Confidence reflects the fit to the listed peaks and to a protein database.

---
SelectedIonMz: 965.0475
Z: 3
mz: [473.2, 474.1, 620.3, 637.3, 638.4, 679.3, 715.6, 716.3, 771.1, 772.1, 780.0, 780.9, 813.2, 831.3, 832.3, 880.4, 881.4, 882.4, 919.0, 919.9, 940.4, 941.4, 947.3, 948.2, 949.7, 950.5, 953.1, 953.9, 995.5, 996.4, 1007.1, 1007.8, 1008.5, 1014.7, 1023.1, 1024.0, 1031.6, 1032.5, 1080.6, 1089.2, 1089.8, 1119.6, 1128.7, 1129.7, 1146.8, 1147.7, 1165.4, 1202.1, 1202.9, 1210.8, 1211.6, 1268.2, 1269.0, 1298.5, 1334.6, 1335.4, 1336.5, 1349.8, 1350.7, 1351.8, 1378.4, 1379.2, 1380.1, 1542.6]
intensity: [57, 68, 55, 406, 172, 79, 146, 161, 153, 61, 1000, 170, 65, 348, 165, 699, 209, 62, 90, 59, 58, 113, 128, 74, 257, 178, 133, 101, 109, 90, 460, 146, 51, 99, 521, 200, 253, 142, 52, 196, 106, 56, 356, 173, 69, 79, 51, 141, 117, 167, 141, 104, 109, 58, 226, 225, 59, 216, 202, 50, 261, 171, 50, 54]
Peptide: HGYDQDDQPYDERYDDGADAYNNR isolated at M+1 - tentative / HGYDQDDQPYDERYDDGADAYNN(deam)R - speculative / HGYDQDDQ(deam)PYDERYDDGADAYNNR - speculative / HGYDQDDQPYDERYDDGADAYN(deam)NR - speculative
Annotated peaks, assuming the first:
473.2 b4+
620.3 y5-NH3+
637.3 y5+
638.4 y5+ 13C
715.6 y12++
716.3 b6+
780.0 y13++
813.2 b7-H2O+
831.3 b7+
832.3 b7+ 13C
880.4 y8+
881.4 y8+ 13C
919.0 y15++
940.4 b15-H2O++
949.7 b15++
995.5 y9+
1007.1 b16++
1031.6 y17++
1089.2 y18++
1119.6 b19-H2O++
1128.7 b19++
1146.8 y19++
1210.8 y20++
1268.2 y21++
1334.6 b11+
1335.4 b11+ 13C
1349.8 y22++
1378.4 y23++

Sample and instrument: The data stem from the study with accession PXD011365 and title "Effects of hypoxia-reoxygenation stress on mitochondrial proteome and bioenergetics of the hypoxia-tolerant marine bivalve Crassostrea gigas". Derived from Magallana gigas. The sample: material: gill mitochondria; extract: phosphoprotein-enriched mitochondrial proteins. The sample was digested using trypsin. Fragment tolerance: 0.5 m/z.